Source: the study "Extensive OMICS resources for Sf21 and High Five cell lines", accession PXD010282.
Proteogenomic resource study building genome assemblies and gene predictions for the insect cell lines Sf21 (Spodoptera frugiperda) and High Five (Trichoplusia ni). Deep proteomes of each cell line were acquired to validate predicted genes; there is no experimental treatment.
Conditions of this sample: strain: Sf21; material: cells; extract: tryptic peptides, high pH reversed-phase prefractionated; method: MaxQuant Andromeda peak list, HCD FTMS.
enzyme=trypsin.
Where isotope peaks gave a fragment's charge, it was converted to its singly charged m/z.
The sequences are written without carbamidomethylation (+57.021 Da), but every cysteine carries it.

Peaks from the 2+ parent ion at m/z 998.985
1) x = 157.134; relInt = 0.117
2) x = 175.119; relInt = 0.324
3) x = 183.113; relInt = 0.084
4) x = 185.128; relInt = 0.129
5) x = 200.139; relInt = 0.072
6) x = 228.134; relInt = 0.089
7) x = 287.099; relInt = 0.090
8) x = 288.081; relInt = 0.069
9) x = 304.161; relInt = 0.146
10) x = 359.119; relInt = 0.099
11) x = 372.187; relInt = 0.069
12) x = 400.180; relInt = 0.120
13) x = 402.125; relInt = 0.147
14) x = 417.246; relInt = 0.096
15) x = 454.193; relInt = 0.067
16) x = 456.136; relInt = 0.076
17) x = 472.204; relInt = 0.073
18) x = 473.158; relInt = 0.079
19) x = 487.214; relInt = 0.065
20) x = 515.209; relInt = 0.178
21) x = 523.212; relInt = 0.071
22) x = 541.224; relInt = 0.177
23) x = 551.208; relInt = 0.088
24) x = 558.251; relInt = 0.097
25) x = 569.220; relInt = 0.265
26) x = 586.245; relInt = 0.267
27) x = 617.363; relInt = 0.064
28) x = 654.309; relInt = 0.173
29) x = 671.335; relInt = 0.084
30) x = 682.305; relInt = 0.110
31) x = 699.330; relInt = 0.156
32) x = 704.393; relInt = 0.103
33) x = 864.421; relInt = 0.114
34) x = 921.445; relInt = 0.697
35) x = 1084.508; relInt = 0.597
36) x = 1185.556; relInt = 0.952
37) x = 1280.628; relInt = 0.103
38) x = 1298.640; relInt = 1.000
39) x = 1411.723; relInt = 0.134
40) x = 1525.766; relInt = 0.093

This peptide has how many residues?
The peptide has 18 residues.

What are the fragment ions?
157.134,a2
175.119,y1
185.128,b2
200.139,internal-NI-CO
228.134,internal-NI
287.099,internal-GDN
288.081,internal-DGD
304.161,y2
359.119,internal-ADGD
400.180,internal-GDNI
402.125,internal-DGDN
417.246,y3
454.193,b5-H2O
472.204,b5
558.251,a6
569.220,b6-NH3
586.245,b6
617.363,y5
671.335,a7
682.305,b7-NH3
699.330,b7
704.393,y6
864.421,y7
921.445,y8
1084.508,y9
1185.556,y10
1280.628,y11-H2O
1298.640,y11
1411.723,y12
1525.766,y13

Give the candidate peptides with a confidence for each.
IADGDNILTYGCSSLIER
Conf.: 99%
Lower-ranked matches: none found

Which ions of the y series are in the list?
y1, y2, y3, y5, y6, y7, y8, y9, y10, y11, y12 and y13.